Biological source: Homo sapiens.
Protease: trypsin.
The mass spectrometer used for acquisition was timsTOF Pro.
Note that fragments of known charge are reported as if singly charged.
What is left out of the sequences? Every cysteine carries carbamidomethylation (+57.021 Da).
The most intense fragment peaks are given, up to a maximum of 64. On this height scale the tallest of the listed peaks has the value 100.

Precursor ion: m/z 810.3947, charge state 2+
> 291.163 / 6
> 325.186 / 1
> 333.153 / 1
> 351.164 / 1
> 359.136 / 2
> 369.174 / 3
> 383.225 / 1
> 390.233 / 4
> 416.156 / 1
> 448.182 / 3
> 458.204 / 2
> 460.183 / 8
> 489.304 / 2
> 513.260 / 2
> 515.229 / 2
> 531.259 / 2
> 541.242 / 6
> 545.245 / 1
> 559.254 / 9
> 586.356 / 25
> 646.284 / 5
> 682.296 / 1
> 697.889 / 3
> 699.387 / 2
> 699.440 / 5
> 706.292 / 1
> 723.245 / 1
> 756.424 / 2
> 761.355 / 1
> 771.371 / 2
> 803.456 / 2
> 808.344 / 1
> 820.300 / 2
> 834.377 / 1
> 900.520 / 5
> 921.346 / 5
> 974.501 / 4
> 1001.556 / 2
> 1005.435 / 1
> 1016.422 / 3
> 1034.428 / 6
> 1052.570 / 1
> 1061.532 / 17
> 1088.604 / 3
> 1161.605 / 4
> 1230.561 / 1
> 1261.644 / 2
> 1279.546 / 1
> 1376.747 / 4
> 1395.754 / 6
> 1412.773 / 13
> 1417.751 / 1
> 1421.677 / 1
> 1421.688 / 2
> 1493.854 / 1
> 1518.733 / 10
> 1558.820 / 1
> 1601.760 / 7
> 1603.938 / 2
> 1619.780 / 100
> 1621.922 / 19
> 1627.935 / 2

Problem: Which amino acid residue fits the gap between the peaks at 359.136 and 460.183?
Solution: The spacing comes out at 101.047. That corresponds to threonine (T), residue mass 101.048.

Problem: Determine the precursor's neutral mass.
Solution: Evaluating 2 × (m/z − 1.00728) gives 1618.775 Da.

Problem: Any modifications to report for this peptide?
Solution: Yes, list deamidation on N8.

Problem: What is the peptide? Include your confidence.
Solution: TPCTVSCN[+0.9840]IPVVSGK [0.99]

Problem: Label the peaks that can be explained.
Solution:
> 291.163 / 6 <y3>
> 325.186 / 1 <?>
> 333.153 / 1 <?>
> 351.164 / 1 <?>
> 359.136 / 2 <b3>
> 369.174 / 3 <?>
> 383.225 / 1 <?>
> 390.233 / 4 <y4>
> 416.156 / 1 <?>
> 448.182 / 3 <CTVS internal>
> 458.204 / 2 <PCTV internal>
> 460.183 / 8 <b4>
> 489.304 / 2 <y5>
> 513.260 / 2 <?>
> 515.229 / 2 <?>
> 531.259 / 2 <y10^2>
> 541.242 / 6 <b5-H2O>
> 545.245 / 1 <?>
> 559.254 / 9 <b5>
> 586.356 / 25 <y6>
> 646.284 / 5 <b6>
> 682.296 / 1 <?>
> 697.889 / 3 <?>
> 699.387 / 2 <?>
> 699.440 / 5 <y7>
> 706.292 / 1 <?>
> 723.245 / 1 <?>
> 756.424 / 2 <?>
> 761.355 / 1 <?>
> 771.371 / 2 <?>
> 803.456 / 2 <?>
> 808.344 / 1 <?>
> 820.300 / 2 <?>
> 834.377 / 1 <?>
> 900.520 / 5 <?>
> 921.346 / 5 <b8>
> 974.501 / 4 <y9>
> 1001.556 / 2 <?>
> 1005.435 / 1 <?>
> 1016.422 / 3 <b9-H2O>
> 1034.428 / 6 <b9>
> 1052.570 / 1 <?>
> 1061.532 / 17 <y10>
> 1088.604 / 3 <?>
> 1161.605 / 4 <?>
> 1230.561 / 1 <b11>
> 1261.644 / 2 <y12>
> 1279.546 / 1 <?>
> 1376.747 / 4 <?>
> 1395.754 / 6 <?>
> 1412.773 / 13 <?>
> 1417.751 / 1 <?>
> 1421.677 / 1 <y13>
> 1421.688 / 2 <?>
> 1493.854 / 1 <?>
> 1518.733 / 10 <y14>
> 1558.820 / 1 <?>
> 1601.760 / 7 <?>
> 1603.938 / 2 <?>
> 1619.780 / 100 <p>
> 1621.922 / 19 <?>
> 1627.935 / 2 <?>

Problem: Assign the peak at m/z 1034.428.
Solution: m/z 1034.428 is identified as b9, representing the first 9 residues (TPCTVSCNI), charge 1+.

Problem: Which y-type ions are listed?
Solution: y3, y4, y5, y6, y7, y9, y10, y12, y13 and y14.